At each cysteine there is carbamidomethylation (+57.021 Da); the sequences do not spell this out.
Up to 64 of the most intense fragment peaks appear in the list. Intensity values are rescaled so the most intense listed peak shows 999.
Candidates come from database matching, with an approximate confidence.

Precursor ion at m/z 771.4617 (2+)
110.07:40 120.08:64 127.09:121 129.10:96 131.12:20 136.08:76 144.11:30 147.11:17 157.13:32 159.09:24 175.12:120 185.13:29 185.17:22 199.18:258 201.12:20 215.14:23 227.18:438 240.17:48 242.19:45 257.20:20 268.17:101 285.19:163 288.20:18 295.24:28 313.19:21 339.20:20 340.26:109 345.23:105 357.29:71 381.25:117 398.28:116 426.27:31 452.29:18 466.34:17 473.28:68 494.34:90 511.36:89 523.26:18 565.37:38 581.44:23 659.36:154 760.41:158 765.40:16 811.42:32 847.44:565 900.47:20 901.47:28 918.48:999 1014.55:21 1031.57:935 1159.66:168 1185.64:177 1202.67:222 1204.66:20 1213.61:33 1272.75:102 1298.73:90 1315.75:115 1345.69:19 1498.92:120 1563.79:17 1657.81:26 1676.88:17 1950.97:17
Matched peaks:
mz,ion
175.12,y1
288.20,y2
345.23,y3
473.28,y4
659.36,y5
760.41,y6
847.44,y7
918.48,y8
1031.57,y9
1202.67,y10
1315.75,y11
227.18,b2
340.26,b3
511.36,b4
900.47,y8-H2O
1185.64,y10-NH3
1298.73,y11-NH3
494.34,b4-NH3
199.18,a2
157.13,internal LA-CO
185.13,internal LA
257.20,internal IK[+43.0058]-CO
285.19,internal IK[+43.0058]
398.28,internal LIK[+43.0058]
159.09,imm(W)
Interpretation: ILIK[+43.0058]LASTWQGIR
Certainty: 90%
Elemental formula: C71H120N20O18; Calculated mass: 1540.9089 Da; Error: -0.1 ppm; Cleavages seen: 11 of 12; Precursor neutral mass: 1540.909 Da; Residues the ladder does not order: none

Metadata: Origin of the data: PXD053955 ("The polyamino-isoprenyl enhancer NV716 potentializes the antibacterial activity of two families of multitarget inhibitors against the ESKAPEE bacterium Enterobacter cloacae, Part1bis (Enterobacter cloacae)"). The sample was sourced from Enterobacter cloacae. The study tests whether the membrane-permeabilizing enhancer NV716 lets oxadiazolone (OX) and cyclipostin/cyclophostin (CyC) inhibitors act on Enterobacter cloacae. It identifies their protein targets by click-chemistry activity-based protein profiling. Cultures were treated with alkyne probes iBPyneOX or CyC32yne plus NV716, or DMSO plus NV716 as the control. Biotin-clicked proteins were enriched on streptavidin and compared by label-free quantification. Sample conditions: strain: ATCC 23355; material: cell lysate; extract: streptavidin enrichment of click-labelled proteins. The protease used was trypsin. Analysis was carried out on Q Exactive Plus. Fragments with a clear isotope pattern were recalculated as singly charged ions.